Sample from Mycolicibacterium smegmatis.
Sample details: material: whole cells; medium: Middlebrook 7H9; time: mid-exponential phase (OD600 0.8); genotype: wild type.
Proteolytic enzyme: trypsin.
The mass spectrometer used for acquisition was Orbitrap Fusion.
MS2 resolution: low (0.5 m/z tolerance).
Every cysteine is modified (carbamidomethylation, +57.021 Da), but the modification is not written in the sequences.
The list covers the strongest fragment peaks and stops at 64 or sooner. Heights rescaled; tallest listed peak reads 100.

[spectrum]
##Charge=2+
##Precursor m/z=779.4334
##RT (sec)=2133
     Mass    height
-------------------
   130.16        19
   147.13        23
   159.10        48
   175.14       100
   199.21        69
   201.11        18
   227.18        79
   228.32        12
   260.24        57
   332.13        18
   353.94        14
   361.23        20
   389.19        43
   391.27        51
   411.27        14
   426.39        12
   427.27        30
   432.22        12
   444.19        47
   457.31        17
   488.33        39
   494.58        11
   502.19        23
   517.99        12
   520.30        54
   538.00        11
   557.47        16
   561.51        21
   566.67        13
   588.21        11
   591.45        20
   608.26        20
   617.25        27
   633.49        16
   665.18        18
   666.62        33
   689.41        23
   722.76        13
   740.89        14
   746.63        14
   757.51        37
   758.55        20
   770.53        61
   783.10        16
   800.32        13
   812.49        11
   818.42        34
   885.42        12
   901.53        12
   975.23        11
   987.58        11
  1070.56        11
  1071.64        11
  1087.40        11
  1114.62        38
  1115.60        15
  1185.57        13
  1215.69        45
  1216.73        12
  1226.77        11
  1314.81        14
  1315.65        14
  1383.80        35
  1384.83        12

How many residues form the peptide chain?
It contains 14 residues.

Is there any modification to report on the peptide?
No, nothing to report.

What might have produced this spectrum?
LIVTGATREEALER
Reliability: 99%

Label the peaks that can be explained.
175.14 (y1), 199.21 (a2), 227.18 (b2), 427.27 (b4), 488.33 (y4), 502.19 (y8 2+), 538.00 (y9 2+), 557.47 (y10-H2O 2+), 617.25 (y5), 666.62 (y12 2+), 770.53 (precursor-H2O 2+), 812.49 (b8), 885.42 (y7-NH3), 1070.56 (b10), 1226.77 (a12), 1383.80 (b13), 1384.83 (b13 M+1)